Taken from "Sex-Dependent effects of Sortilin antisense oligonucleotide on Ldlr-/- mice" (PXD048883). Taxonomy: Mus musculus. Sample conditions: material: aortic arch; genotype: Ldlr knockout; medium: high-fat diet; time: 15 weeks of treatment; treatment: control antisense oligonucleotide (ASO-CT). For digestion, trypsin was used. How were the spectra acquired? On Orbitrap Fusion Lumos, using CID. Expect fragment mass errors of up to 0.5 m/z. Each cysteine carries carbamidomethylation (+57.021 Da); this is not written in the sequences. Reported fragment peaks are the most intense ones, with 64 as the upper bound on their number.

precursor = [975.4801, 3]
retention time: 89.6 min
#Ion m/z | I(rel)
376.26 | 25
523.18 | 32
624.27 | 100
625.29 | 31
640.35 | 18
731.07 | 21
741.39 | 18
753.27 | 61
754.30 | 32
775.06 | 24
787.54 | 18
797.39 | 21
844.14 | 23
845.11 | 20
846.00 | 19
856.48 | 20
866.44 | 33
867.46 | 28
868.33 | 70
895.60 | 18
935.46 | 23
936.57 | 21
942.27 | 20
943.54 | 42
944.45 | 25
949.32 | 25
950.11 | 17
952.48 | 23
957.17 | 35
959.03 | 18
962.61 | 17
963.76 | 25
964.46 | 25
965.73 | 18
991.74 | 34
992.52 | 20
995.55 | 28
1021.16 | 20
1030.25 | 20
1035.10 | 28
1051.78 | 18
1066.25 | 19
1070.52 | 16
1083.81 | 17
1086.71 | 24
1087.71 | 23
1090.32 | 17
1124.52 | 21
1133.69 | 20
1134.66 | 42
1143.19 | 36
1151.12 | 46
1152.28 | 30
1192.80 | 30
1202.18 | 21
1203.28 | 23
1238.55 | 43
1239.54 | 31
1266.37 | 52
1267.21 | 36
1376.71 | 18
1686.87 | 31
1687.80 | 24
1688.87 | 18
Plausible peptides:
- LLAQTLTDGGVM[Oxidation]DELINEELETFNSR: probable
Monoisotopic mass: 2923.4121 Da
Mass error: +2.2 ppm
Intensity explained: 52%
Bonds covered: 14 of 25
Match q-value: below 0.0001
Taxon: Mus musculus
Stretches of unproven order: L1-L6, G9-D13, N24-R26
Peak annotations:
  376.26 y3
  523.18 y4
  624.27 y5
  625.29 y5 isotope
  640.35 b6
  731.07 b14++
  741.39 b7
  753.27 y6
  754.30 y6 isotope
  787.54 b15++
  797.39 y13++
  844.14 b16++
  856.48 b8
  866.44 y7
  952.48 b10-H2O
  965.73 b18++
  995.55 y8
  1021.16 b19-H2O++
  1030.25 b19++
  1035.10 y18++
  1086.71 b20++
  1124.52 y9
  1143.19 y20++
  1151.12 b21++
  1192.80 b22-H2O++
  1238.55 y10
  1239.54 y10 isotope
  1266.37 b23-H2O++
  1686.87 b16
  1687.80 b16 isotope